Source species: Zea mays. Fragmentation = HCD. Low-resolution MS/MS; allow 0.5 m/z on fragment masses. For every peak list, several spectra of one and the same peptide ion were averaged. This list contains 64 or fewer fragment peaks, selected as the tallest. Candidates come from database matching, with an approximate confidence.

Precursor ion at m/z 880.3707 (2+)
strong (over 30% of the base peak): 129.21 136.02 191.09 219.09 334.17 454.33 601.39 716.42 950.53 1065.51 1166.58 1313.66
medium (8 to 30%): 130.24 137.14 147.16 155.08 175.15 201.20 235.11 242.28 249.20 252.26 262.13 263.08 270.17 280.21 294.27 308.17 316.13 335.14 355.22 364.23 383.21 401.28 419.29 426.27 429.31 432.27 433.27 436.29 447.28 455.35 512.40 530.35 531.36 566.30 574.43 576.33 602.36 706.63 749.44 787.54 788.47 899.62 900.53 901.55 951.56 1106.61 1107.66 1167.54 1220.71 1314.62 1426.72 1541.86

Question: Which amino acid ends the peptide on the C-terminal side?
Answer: Lysine, written K.

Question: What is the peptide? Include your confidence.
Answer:
- M[+15.9949]ADLFTDYADFC[+57.0215]FK (0.99)

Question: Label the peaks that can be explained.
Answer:
- y1-H2O, 129.21
- immonium Y, 136.02
- y1, 147.16
- a2, 191.09
- b2-H2O, 201.20
- b2, 219.09
- y2, 294.27
- b3-H2O, 316.13
- b3, 334.17
- a4, 419.29
- b4-H2O, 429.31
- y3-H2O, 436.29
- b4, 447.28
- y3, 454.33
- y3 M+1, 455.35
- a5, 566.30
- b5-H2O, 576.33
- y4, 601.39
- y4 M+1, 602.36
- y5, 716.42
- y6, 787.54
- y6 M+1, 788.47
- y7, 950.53
- y7 M+1, 951.56
- y8, 1065.51
- y9, 1166.58
- y9 M+1, 1167.54
- y10, 1313.66
- y10 M+1, 1314.62
- y11, 1426.72
- y12, 1541.86

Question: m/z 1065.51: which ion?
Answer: m/z: 1065.51 | Ion: y8 | Description: the last 8 residues (DYADFCFK), charge 1+

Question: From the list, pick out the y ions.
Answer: y1, y2, y3, y4, y5, y6, y7, y8, y9, y10, y11 and y12.